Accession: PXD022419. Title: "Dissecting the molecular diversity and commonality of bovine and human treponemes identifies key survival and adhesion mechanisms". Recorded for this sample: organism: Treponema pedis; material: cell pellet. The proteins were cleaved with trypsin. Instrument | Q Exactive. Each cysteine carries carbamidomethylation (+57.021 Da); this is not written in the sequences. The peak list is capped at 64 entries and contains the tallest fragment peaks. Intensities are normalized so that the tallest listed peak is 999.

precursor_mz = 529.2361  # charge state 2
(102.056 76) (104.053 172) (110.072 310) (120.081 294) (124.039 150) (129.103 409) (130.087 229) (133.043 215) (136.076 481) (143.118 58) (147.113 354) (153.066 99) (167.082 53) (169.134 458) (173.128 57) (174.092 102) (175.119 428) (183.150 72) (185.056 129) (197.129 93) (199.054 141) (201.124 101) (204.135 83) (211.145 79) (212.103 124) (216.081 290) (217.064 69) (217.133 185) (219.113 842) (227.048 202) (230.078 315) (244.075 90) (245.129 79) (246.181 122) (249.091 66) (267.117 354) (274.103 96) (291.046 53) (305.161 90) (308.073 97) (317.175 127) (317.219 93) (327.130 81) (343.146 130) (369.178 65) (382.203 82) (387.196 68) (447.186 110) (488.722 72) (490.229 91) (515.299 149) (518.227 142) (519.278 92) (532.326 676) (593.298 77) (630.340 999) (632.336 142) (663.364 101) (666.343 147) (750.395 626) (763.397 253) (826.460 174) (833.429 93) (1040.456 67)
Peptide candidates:
1. CM(ox)SMPLFR, 0.99
PTMs: oxidation on M2
Chemical formula: C44H72N12O12S3
Intensity explained: 24%
Bond coverage: 4 of 7
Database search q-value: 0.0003
Measured neutral mass: 1056.458 Da
Order not shown by the fragments: C1-M2, P5-F7
Assigned peaks:
- 175.119: y1 +R
- 532.326: y4 +PLF
- 663.364: y5 +M
- 750.395: y6 +S
- 308.073: b2 +CM(ox)
- 305.161: y2-NH3
- 515.299: y4-NH3
- 833.429: y7-CH4SO
- 244.075: b2-CH4SO
- 133.043: a1
- 104.053: imm M
- 120.081: imm F